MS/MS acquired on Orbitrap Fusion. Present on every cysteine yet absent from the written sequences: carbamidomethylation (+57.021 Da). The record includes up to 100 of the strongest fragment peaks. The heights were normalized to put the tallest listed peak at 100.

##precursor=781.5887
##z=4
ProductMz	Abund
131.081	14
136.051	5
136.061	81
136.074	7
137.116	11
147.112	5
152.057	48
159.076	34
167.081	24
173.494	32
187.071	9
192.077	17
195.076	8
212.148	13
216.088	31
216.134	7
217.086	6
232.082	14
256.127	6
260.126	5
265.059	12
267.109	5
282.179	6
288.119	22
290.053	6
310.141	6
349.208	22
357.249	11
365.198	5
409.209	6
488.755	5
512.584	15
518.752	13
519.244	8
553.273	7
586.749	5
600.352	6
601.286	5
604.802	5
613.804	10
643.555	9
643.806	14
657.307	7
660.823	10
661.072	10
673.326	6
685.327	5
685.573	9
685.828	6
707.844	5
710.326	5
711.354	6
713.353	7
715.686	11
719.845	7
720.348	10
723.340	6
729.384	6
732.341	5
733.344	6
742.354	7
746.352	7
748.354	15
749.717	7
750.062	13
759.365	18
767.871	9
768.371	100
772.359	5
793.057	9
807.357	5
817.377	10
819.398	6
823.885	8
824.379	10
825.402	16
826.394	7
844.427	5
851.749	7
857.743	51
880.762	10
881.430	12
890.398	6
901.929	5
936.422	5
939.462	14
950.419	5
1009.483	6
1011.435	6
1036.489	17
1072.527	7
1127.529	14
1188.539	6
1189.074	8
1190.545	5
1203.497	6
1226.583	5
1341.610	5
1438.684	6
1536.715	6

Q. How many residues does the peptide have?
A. 27 residues in total.

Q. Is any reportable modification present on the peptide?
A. Yep: phosphorylation on S5, phosphorylation on S19, a heavy SILAC label on K23 and a heavy SILAC label on K27.

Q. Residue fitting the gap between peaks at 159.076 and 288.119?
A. With a residue mass of 129.043, glutamate (E) matches the gap of 129.043.

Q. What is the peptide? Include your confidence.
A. TGEPS[Phospho]PPHDILHEPPDVVS[Phospho]DDEK[Label:13C(6)15N(2)]DHGK[Label:13C(6)15N(2)], 99%

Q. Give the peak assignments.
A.
a2	131.081
y1-H2O	137.116
b2	159.076
y2	212.148
a3	260.126
b3	288.119
int(PPD)	310.141
y3	349.208
y6^2	365.198
int(PPDV)	409.209
y5	600.352
y11-H3PO4^2	613.804
y6-H2O	711.354
y13-H3PO4^2	719.845
y13-H3PO4^2 isotope	720.348
y6	729.384
y14-H3PO4^2	768.371
y14^2	817.377
y7-H2O	826.394
y7	844.427
y16^2	950.419
y10-H3PO4	1127.529
y21-H3PO4^2	1189.074
y11-H3PO4	1226.583
y12-H3PO4	1341.610
y13-H3PO4	1438.684

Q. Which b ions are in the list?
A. b2 and b3.